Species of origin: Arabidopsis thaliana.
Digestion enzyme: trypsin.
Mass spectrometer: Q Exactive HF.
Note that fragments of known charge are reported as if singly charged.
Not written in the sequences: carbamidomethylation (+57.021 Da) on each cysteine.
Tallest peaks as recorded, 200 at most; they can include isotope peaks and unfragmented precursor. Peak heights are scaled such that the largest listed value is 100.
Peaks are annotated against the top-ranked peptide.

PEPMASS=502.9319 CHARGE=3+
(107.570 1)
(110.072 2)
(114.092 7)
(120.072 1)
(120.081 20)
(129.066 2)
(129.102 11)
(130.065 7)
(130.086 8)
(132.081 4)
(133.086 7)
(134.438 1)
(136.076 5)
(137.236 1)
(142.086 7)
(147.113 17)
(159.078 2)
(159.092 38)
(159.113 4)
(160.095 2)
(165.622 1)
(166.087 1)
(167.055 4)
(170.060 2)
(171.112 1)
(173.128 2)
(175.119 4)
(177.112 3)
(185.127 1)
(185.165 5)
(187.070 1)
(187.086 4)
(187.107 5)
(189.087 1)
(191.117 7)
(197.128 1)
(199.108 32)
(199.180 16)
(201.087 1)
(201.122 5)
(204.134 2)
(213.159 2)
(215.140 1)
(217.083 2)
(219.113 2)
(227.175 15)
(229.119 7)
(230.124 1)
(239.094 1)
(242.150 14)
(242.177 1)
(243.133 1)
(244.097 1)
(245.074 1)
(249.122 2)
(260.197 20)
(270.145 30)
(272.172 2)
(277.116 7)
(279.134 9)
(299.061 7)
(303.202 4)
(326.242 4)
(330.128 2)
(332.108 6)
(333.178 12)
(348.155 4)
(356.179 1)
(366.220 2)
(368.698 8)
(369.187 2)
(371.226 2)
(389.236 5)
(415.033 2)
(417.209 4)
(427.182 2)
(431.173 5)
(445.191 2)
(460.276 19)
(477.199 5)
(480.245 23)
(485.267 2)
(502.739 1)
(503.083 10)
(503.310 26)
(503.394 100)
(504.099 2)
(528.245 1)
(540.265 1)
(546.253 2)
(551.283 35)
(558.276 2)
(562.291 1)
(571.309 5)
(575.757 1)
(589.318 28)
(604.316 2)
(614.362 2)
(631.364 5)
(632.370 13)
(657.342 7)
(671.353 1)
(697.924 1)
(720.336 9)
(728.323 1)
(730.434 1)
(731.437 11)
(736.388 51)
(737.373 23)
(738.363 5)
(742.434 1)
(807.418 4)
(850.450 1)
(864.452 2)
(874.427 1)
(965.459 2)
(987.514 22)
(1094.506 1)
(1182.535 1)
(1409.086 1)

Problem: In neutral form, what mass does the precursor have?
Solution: 1505.774 Da, calculated as (m/z − 1.00728) × 3.

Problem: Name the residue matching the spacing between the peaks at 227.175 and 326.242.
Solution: Observed 99.067, residue mass 99.068, matched to valine (V).

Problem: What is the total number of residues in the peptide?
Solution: Its length is 13 residues.

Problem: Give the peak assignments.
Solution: 147.113: y1; 333.178: y3; 480.245: y4; 551.283: y5; 737.373: y6; 369.187: y6^2; 850.450: y7; 965.459: y8; 1094.506: y9; 227.175: b2; 326.242: b3; 657.342: b6; 129.102: y1-H2O; 130.086: y1-NH3; 720.336: y6-NH3; 417.209: y7-NH3^2; 199.180: a2; 332.108: int. SED; 445.191: int. SEDL; 120.081: imm F; 159.092: imm W; 160.095: imm W isotope

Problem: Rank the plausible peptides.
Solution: LLVSEDLWAFGEK [99%]

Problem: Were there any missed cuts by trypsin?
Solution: No missed cleavages.

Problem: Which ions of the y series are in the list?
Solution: y1, y3, y4, y5, y6, y7, y8 and y9.

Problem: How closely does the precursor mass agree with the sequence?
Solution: The calculated m/z equals 502.9328; accordingly, the error equals -1.8 ppm.

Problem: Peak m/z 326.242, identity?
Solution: The peak at m/z 326.242 is b3: the first 3 residues (LLV), charge 1+.